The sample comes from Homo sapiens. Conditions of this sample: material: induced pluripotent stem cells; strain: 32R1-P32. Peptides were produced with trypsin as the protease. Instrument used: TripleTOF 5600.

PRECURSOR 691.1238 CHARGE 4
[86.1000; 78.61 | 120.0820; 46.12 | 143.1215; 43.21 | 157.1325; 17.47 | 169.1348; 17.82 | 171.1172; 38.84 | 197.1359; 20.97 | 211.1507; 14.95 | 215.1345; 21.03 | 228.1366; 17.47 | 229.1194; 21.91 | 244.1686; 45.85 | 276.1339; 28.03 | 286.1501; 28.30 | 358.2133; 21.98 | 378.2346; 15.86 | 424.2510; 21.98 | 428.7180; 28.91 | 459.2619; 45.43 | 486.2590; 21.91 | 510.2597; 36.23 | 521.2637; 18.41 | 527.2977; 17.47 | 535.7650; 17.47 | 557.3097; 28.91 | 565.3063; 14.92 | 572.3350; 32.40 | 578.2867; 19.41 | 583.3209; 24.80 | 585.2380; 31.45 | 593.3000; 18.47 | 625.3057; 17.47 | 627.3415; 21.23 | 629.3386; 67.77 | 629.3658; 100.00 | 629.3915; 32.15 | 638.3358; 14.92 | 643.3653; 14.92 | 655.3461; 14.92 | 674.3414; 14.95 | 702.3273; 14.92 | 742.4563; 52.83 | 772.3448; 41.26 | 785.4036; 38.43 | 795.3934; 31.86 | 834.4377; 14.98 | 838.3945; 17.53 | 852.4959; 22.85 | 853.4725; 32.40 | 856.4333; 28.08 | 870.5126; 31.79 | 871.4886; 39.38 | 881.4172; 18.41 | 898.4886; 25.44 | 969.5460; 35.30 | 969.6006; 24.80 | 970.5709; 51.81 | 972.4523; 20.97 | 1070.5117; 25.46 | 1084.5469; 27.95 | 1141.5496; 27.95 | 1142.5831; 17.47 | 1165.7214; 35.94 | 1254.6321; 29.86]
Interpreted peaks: y2 +PK = 244.1686, y3 +N = 358.2133, y4 +T = 459.2619, y5 +L = 572.3350, y6 +G = 629.3658, y7 +L = 742.4563, y8 +Q = 870.5126, y11 +PVV = 1165.7214, b2 +GI = 171.1172, b8 = 795.3934, b10 +FQ = 1070.5117, b11 +A = 1141.5496, b12 +I = 1254.6321, y8-H2O = 852.4959, y8-NH3 = 853.4725, a2 = 143.1215, PDSPL internal = 510.2597, PLFQA internal = 557.3097, immonium F = 120.0820
What it could be:
1. GIDPDSPLFQAILDNPVVQLGLTNPK [highly likely]
Monoisotopic mass: 2760.4698 Da
Share of listed intensity explained: 39%
Bond coverage: 13 of 25
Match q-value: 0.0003
Species: Homo sapiens
Neutral mass: 2760.466 Da
Residues the ladder does not order: G1-I2, D3-L8, F9-Q10, L13-N15, P16-V18, P25-K26